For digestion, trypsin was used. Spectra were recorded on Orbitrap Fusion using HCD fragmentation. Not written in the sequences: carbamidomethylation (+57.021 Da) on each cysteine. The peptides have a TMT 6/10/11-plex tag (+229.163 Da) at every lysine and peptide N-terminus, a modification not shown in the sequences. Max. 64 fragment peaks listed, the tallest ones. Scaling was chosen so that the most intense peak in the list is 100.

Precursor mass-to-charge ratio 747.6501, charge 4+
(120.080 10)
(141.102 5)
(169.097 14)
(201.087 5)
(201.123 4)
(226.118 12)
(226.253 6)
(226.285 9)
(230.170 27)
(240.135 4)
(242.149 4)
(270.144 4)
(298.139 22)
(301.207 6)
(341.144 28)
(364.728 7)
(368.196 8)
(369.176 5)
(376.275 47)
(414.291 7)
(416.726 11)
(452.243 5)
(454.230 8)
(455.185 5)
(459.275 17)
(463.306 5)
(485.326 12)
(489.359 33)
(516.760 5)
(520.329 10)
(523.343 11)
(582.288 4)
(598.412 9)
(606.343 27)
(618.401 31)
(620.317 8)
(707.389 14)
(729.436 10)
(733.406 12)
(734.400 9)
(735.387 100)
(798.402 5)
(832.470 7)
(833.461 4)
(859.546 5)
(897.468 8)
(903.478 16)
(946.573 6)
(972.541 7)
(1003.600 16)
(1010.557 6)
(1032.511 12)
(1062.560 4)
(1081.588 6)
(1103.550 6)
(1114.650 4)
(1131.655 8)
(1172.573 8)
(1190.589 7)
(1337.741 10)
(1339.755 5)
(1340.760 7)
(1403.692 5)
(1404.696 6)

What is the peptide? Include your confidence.
TGAFEPAEASVNPQDLQGSLQELK (firm)

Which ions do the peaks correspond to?
m/z 120.080: F immonium
m/z 141.102: PA-28 internal
m/z 169.097: PA internal
m/z 201.087: AE internal
m/z 201.123: SL internal
m/z 226.118: PQ internal
m/z 230.170: whole tag
m/z 242.149: LQ internal
m/z 298.139: EPA internal
m/z 341.144: PQD internal
m/z 364.728: y4-18^2+
m/z 369.176: PAEA internal
m/z 376.275: y1
m/z 454.230: PQDL internal
m/z 455.185: NPQD internal
m/z 459.275: b3
m/z 489.359: y2
m/z 582.288: PQDLQ internal
m/z 606.343: b4
m/z 618.401: y3
m/z 707.389: a5
m/z 729.436: y4-17
m/z 735.387: b5
m/z 859.546: y5
m/z 903.478: b7
m/z 946.573: y6
m/z 1003.600: y7
m/z 1032.511: b8
m/z 1103.550: b9
m/z 1131.655: y8
m/z 1172.573: b10-18
m/z 1190.589: b10
m/z 1403.692: b12
m/z 1404.696: b12 isotope

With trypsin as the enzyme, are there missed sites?
No missed sites.

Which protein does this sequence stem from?
Notchless protein homolog 1 (NLE1, Q9NVX2), residues 303 to 326.